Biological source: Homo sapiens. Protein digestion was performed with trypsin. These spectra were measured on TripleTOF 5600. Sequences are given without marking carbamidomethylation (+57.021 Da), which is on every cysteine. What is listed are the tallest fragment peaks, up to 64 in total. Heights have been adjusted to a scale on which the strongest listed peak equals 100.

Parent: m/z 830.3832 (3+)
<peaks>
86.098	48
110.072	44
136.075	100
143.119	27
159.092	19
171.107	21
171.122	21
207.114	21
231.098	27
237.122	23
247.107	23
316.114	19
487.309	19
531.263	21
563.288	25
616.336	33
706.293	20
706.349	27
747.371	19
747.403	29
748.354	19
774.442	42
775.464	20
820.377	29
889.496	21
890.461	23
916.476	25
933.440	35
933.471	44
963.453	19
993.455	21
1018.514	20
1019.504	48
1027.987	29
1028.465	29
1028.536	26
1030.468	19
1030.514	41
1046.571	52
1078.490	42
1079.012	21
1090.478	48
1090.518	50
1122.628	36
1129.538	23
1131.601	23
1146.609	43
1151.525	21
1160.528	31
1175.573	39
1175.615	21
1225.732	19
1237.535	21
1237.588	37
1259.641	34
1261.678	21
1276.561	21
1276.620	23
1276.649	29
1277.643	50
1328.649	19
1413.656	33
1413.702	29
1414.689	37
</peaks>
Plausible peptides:
#1 VAYTEADYYHTELWMEQALR, 0.90
Formula: C113H161N27O35S
Cleavages seen: 11 of 19
Source protein: Prolyl 4-hydroxylase subunit alpha-1 (P4HA1, P13674)
Organism: Homo sapiens
Neutral mass: 2488.128 Da
Peak annotations: 136.075 [immonium Y], 1046.571 [y8], 86.098 [immonium L/I], 933.471 [y7], 110.072 [immonium H], 1078.490 [y17²⁺], 1175.573 [y9], 616.336 [y5], 1276.649 [y10], 1413.702 [y11], 1027.987 [y16²⁺], 143.119 [a2], 1028.536 [y8-H2O], 1151.525 [y18-NH3²⁺], 159.092 [immonium W], 316.114 [EAD internal], 487.309 [y4], 747.371 [y6], 963.453 [y15²⁺]